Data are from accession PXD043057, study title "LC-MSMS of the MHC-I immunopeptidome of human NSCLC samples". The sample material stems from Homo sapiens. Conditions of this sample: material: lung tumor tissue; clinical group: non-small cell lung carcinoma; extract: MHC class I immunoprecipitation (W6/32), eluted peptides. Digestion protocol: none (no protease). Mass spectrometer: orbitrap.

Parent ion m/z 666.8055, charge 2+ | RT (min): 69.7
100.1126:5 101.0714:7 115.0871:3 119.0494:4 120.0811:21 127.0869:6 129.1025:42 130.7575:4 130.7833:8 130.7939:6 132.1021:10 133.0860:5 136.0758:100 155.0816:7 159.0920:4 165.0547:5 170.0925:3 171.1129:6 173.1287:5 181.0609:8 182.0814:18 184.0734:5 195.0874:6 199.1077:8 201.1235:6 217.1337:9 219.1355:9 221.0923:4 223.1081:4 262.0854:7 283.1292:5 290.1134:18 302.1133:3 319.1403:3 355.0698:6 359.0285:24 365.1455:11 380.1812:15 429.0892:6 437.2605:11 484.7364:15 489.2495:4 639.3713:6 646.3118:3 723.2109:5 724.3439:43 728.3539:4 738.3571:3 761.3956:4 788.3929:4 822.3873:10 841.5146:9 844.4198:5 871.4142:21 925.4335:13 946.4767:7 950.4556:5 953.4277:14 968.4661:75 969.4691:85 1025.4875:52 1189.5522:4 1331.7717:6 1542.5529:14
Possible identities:
* GSYGPFGRMPTY 99%
Modifications: none; Monoisotopic mass: 1331.5969 Da; Intensity explained: 65%; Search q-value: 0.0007; Protein: Protein LSM14 homolog A (LSM14A, Q8ND56); Location: 109-120; Precursor neutral mass: 1331.596 Da; Residues the ladder does not order: G1-Y3, G7-R8
Peaks accounted for: 182.0814 = y1; 283.1292 = y2; 380.1812 = y3; 724.3439 = y6; 871.4142 = y7; 968.4661 = y8; 484.7364 = y8++; 1025.4875 = y9; 365.1455 = b4; 822.3873 = b8; 953.4277 = b9; 950.4556 = y8-H2O; 290.1134 = b3-H2O; 925.4335 = a9; 127.0869 = internal GP-CO; 155.0816 = internal GP; 171.1129 = internal PT-CO; 199.1077 = internal PT; 221.0923 = internal YG; 120.0811 = imm. F; 136.0758 = imm. Y; 969.4691 = y8 isotope